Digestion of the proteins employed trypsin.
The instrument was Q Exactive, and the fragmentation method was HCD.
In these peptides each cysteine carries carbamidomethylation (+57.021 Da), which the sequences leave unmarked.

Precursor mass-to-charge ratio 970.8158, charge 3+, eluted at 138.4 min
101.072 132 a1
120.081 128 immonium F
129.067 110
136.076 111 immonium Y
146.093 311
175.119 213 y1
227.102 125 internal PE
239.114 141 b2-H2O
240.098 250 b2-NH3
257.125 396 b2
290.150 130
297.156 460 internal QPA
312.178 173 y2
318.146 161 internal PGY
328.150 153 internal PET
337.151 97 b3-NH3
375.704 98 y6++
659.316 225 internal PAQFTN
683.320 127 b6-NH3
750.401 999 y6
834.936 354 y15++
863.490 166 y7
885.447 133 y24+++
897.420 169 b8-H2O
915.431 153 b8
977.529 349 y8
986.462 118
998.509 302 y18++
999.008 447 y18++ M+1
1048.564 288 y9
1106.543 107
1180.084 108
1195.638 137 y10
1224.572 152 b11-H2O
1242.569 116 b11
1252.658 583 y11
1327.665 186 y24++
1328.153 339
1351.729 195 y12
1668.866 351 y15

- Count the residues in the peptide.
  Residues: 26.

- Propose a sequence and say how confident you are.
  QQPAQFTNPETPGYVGFANLPNQVHR, probability 0.99